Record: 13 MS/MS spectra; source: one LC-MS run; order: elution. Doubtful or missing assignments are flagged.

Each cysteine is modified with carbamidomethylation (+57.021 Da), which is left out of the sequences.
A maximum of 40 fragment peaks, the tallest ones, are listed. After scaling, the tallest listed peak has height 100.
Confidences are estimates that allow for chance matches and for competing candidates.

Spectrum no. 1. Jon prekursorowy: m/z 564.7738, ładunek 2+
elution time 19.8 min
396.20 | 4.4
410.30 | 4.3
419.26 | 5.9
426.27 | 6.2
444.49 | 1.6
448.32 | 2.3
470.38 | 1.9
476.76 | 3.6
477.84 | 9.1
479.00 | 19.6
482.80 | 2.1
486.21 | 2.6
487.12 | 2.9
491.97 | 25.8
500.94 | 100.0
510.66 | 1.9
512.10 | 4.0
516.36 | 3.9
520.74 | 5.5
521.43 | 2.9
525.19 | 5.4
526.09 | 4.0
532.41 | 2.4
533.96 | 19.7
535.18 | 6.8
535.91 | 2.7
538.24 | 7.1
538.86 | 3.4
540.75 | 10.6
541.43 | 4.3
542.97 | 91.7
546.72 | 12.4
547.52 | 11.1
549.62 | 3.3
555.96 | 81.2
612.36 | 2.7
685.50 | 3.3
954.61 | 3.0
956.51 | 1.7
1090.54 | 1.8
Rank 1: unidentified

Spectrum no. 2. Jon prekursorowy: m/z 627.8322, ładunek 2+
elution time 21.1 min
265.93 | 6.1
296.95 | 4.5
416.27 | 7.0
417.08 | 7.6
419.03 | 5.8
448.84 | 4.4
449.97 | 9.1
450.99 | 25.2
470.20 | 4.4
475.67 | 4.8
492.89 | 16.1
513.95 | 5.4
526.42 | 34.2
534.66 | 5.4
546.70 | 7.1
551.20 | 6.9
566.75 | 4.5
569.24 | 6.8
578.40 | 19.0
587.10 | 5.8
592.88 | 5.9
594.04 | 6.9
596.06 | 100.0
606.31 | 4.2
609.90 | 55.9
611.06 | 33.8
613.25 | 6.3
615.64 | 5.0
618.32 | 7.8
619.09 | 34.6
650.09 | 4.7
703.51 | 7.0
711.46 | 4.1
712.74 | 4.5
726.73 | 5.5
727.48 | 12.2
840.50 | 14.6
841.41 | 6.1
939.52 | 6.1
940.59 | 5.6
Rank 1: VSEVLNYM[Oxidation]KR (confidence 98%)
Theoretical neutral mass: 1253.6438 Da
Protein match: Acid phosphatase, putative (Tb10.6k15.3720, Q38AR1)
Location: 204-213
Taxon: Trypanosoma brucei
Ion assignments:
m/z 449.97: y3
m/z 578.40: y9++
m/z 613.25: y4
m/z 619.09: p-H2O++
m/z 727.48: y5
m/z 840.50: y6
m/z 841.41: y6 isotope
m/z 939.52: y7

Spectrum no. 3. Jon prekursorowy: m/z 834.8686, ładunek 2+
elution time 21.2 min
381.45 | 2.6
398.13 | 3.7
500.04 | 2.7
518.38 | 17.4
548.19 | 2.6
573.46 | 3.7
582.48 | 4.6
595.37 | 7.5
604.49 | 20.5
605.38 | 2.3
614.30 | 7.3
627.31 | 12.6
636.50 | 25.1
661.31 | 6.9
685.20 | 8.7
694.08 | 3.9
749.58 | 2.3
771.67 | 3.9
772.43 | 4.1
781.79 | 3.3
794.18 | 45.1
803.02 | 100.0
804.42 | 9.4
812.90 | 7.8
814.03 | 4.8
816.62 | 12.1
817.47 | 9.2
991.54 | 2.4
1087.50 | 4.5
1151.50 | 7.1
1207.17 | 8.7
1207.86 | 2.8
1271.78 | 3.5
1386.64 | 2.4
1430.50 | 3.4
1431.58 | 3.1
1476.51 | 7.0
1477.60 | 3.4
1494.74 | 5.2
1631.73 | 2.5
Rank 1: none found

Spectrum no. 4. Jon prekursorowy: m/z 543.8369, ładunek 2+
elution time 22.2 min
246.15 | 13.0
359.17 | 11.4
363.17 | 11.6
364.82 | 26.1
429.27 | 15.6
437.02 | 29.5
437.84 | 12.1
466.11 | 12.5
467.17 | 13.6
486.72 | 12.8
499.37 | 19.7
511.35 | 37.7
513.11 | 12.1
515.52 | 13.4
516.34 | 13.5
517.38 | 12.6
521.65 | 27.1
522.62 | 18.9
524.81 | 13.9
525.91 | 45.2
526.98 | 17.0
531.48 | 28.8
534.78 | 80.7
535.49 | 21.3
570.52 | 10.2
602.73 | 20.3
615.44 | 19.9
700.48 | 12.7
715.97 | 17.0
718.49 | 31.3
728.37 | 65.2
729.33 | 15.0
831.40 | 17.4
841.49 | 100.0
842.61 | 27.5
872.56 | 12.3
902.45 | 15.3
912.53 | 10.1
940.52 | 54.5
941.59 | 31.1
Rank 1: RGIASATAIVK (confidence 80%); alternatively RSGVTNIIVK (confidence 10%)
The fragments do not clearly separate these candidates.
Ion assignments under the best match:
m/z 246.15: y2
m/z 359.17: y3
m/z 364.82: b8++
m/z 531.48: y5
m/z 534.78: p-H2O++
m/z 728.37: b8
m/z 729.33: b8 isotope
m/z 841.49: b9
m/z 842.61: b9 isotope
m/z 912.53: y10-H2O or a10
m/z 940.52: b10
m/z 941.59: b10 isotope

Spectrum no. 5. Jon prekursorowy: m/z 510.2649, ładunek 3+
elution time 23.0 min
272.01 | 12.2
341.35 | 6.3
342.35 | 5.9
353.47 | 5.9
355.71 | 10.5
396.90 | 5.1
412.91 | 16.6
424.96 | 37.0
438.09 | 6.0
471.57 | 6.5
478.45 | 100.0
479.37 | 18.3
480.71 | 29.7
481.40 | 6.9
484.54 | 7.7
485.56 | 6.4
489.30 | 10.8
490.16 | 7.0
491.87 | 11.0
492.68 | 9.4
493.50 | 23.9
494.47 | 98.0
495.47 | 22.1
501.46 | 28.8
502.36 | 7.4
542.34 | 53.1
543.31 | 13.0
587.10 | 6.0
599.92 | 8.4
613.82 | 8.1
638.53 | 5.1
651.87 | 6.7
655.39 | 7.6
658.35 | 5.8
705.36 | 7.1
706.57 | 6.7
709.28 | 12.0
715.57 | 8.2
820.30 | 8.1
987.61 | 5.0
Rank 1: VDRLPGADYPNPSK (confidence 90%)
Theoretical neutral mass: 1527.7682 Da
Protein match: ATP-dependent 6-phosphofructokinase (pfk, O15648)
Location: 31-44
Taxon: Trypanosoma brucei
Ion assignments:
m/z 272.01: y5++
m/z 412.91: b8++
m/z 494.47: b9++
m/z 542.34: y5
m/z 543.31: y5 isotope
m/z 599.92: b11++
m/z 638.53: b6
m/z 705.36: y6
m/z 709.28: b7
m/z 715.57: y13++
m/z 820.30: y7
m/z 987.61: b9

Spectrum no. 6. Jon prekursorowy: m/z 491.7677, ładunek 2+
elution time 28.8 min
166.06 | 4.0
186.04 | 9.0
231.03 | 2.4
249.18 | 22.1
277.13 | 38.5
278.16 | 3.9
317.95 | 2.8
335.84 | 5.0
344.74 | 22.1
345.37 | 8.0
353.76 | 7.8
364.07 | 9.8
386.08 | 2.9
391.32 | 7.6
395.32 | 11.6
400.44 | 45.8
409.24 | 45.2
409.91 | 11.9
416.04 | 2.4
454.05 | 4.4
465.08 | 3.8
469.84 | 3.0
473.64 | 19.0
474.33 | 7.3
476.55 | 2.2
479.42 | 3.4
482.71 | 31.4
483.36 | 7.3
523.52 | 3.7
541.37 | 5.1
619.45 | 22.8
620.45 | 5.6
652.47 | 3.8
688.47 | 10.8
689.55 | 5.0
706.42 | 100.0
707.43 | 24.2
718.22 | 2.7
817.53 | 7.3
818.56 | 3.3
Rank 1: none found

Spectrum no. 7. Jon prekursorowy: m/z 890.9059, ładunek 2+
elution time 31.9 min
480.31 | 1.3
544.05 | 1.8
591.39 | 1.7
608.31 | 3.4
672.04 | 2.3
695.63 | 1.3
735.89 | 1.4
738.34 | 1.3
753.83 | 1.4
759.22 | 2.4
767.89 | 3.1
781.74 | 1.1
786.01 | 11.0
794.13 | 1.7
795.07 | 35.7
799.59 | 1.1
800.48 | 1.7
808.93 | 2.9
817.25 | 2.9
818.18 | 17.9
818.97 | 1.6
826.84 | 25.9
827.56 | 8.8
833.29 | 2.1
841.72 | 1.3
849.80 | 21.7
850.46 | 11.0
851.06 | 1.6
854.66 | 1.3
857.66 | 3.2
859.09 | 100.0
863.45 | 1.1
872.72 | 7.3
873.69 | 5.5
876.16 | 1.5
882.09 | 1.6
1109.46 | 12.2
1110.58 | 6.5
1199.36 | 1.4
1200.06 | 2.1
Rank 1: not identified

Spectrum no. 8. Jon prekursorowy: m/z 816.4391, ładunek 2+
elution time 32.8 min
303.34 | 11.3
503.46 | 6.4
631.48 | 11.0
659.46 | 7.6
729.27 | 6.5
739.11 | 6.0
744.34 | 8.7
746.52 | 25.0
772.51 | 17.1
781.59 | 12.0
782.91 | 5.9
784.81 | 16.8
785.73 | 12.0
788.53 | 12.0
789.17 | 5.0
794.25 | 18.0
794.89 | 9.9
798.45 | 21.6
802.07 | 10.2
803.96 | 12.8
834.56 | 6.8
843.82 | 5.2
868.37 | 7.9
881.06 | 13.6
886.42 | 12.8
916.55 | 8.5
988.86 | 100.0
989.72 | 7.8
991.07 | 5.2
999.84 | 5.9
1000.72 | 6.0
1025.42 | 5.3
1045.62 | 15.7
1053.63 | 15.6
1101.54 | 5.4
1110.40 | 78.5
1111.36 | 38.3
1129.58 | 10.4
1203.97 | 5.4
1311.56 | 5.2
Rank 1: ATITSLEAVDQSLQR (confidence 80%); alternatively anything else (confidence 20%)
Ion assignments:
m/z 303.34: y2
m/z 503.46: y4
m/z 631.48: y5
m/z 746.52: y6
m/z 868.37: b9-H2O
m/z 886.42: b9
m/z 916.55: y8
m/z 1045.62: y9
m/z 1101.54: a11
m/z 1129.58: b11

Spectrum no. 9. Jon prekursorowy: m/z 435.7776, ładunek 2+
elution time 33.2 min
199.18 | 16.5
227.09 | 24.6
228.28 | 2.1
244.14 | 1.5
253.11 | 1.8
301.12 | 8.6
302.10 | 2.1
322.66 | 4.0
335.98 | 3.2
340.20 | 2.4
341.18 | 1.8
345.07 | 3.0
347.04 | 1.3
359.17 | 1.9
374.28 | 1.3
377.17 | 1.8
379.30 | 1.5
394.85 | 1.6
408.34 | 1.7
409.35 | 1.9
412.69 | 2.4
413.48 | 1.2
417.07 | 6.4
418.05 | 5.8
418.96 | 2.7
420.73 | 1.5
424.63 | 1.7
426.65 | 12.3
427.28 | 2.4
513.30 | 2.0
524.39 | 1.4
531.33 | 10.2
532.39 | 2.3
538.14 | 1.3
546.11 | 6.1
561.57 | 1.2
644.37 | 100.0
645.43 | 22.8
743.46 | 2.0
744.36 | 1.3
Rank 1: LILWTPK (confidence 85%); alternatively anything else (confidence 15%)
Theoretical neutral mass: 869.5375 Da
Protein match: Acid phosphatase, putative (Tb10.6k15.3720, Q38AR1)
Location: 375-381
Taxon: Trypanosoma brucei
Ion assignments:
m/z 199.18: a2
m/z 227.09: b2
m/z 322.66: y5++
m/z 340.20: b3
m/z 345.07: y3
m/z 426.65: p-H2O++
m/z 531.33: y4
m/z 532.39: y4 isotope
m/z 644.37: y5
m/z 645.43: y5 isotope

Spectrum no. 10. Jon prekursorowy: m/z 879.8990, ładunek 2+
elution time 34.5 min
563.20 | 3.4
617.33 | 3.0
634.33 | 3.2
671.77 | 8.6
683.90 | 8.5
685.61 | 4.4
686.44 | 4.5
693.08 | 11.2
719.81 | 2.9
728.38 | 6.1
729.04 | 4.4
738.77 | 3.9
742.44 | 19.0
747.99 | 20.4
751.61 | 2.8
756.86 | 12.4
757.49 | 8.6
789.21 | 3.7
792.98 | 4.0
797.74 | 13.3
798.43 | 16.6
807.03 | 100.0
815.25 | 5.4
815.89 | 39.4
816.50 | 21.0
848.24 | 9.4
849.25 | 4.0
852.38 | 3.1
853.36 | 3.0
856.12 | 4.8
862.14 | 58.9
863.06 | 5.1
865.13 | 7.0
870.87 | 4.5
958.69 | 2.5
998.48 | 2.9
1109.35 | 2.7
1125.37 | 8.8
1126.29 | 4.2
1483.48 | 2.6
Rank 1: unknown

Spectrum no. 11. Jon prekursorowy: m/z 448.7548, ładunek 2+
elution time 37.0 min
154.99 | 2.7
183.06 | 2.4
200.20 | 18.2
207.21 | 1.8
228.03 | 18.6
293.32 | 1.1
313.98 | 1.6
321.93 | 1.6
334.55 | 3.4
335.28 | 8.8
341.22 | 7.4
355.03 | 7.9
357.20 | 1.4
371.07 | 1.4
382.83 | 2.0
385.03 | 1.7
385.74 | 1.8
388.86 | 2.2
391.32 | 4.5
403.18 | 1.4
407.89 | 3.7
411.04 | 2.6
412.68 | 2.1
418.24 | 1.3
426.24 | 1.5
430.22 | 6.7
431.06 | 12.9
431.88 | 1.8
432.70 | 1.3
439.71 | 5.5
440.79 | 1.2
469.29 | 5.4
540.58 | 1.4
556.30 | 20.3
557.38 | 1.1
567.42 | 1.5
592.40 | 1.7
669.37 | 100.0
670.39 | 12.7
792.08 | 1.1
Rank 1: NIISFFR (confidence 85%); alternatively anything else (confidence 15%)
Theoretical neutral mass: 895.4916 Da
Protein match: C3H1-type domain-containing protein (Tb11.46.0009, Q386W1)
Location: 298-304
Taxon: Trypanosoma brucei
Ion assignments:
m/z 200.20: a2
m/z 228.03: b2
m/z 335.28: y5++
m/z 341.22: b3
m/z 439.71: p-H2O++
m/z 469.29: y3
m/z 556.30: y4
m/z 669.37: y5
m/z 670.39: y5 isotope

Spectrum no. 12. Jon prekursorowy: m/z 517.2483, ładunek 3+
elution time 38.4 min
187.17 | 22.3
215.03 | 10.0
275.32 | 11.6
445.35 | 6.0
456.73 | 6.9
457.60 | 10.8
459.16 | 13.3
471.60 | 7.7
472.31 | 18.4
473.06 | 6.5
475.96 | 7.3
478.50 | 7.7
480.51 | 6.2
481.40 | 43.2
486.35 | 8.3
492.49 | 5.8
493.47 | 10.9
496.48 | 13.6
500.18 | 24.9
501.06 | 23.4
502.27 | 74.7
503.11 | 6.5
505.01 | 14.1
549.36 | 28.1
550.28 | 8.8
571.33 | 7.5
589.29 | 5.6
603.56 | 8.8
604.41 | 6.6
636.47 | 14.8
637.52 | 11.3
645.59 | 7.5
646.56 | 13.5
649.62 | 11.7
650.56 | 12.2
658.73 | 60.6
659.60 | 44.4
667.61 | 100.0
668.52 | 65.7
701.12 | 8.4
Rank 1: not identified

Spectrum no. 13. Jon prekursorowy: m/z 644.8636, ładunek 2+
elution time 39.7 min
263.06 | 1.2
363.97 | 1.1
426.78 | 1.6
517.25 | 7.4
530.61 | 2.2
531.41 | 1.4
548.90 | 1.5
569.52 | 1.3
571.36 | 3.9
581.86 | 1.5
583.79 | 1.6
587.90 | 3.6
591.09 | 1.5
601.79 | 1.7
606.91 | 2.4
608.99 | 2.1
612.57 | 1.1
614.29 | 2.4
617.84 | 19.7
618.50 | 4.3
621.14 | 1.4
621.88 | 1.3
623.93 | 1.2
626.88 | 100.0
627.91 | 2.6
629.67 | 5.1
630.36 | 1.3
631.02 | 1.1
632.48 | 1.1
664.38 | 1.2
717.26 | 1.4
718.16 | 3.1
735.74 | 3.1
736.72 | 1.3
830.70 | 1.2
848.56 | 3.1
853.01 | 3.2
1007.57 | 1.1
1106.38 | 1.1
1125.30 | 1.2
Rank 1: no confident match

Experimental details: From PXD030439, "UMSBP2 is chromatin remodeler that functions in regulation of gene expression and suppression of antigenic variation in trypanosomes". The sample comes from Trypanosoma brucei. Recorded for this sample: material: cell lysate; treatment: affinity pull-down with TbUMSBP2 bait; extract: high-salt eluate, SDS-PAGE gel band, tryptic digest. Peptides were produced with trypsin as the protease. Spectra were acquired by CID fragmentation; the instrument was LTQ Orbitrap. MS2 resolution: low (0.5 m/z tolerance).